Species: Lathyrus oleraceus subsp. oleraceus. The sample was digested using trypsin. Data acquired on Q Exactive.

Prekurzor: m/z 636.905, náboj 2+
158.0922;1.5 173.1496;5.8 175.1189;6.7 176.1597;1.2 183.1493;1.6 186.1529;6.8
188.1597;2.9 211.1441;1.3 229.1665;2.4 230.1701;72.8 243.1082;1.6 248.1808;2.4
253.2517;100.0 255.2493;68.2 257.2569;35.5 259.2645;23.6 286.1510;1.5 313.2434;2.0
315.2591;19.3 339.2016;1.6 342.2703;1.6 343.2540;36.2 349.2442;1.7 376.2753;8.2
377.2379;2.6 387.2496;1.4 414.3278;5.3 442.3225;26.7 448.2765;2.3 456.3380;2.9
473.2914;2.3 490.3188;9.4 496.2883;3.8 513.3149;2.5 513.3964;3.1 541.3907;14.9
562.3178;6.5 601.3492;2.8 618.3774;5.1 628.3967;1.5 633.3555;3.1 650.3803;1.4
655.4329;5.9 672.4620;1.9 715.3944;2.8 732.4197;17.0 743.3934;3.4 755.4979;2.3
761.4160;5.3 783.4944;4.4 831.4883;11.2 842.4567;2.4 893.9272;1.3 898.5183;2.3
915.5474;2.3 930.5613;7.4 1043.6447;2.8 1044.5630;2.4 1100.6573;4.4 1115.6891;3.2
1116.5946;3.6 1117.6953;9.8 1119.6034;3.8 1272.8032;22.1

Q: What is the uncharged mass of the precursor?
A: 1271.795 Da. Working: subtract the proton mass 1.00728 from the m/z, then multiply by 2.

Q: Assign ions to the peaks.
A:
whole tag: 230.17
a1: 315.26
b1: 343.25
y1: 376.28
a2: 414.33
b2: 442.32
y2-NH3: 473.29
y2: 490.32
a3: 513.40
b3: 541.39
y3-NH3: 601.35
y3: 618.38
precursor-NH3++: 628.40
b4: 655.43
y4-NH3: 715.39
y4: 732.42
a5: 755.50
b5: 783.49
y5: 831.49
y6: 930.56
precursor: 1272.80

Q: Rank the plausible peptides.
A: [TMT6plex]-LVVNQNK[TMT6plex]
Chance of being right: 99%

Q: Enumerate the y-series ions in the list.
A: y1, y2, y3, y4, y5 and y6.

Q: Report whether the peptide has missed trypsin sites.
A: None.